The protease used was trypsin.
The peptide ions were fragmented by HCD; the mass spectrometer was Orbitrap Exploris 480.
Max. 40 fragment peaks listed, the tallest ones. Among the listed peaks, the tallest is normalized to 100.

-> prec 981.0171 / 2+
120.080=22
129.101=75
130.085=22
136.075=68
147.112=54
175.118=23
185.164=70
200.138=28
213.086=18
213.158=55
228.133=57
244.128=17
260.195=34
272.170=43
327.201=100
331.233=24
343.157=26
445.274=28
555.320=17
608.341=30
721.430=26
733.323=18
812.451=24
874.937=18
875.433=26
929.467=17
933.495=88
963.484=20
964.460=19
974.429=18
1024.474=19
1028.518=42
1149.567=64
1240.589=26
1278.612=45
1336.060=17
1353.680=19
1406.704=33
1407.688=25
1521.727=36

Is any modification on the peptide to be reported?
No, there is none to report.

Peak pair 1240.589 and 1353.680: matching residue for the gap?
With a residue mass of 113.084, leucine or isoleucine (L/I) matches the gap of 113.091.

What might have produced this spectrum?
  VINLDKESEPDIYNAIK (prob. 0.99)

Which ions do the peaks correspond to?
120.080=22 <n/a>
129.101=75 <y(1)-H2O>
130.085=22 <y(1)-NH3>
136.075=68 <Imm-Y>
147.112=54 <y(1)>
175.118=23 <n/a>
185.164=70 <a(2)>
200.138=28 <int IN-CO>
213.086=18 <int PD>
213.158=55 <b(2)>
228.133=57 <int IN>
244.128=17 <int DK>
260.195=34 <y(2)>
272.170=43 <n/a>
327.201=100 <b(3)>
331.233=24 <y(3)>
343.157=26 <int NLD>
445.274=28 <y(4)>
555.320=17 <b(5)>
608.341=30 <y(5)>
721.430=26 <y(6)>
733.323=18 <n/a>
812.451=24 <b(7)>
874.937=18 <y(15)(2+)>
875.433=26 <y(15)(2+) isotope>
929.467=17 <n/a>
933.495=88 <y(8)>
963.484=20 <n/a>
964.460=19 <n/a>
974.429=18 <n/a>
1024.474=19 <n/a>
1028.518=42 <b(9)>
1149.567=64 <y(10)>
1240.589=26 <b(11)>
1278.612=45 <y(11)>
1336.060=17 <n/a>
1353.680=19 <b(12)>
1406.704=33 <y(12)>
1407.688=25 <n/a>
1521.727=36 <y(13)>

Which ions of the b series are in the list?
b2, b3, b5, b7, b9, b11 and b12.

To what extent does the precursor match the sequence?
The m/z should be 981.0149 in theory, so the error is +2.2 ppm.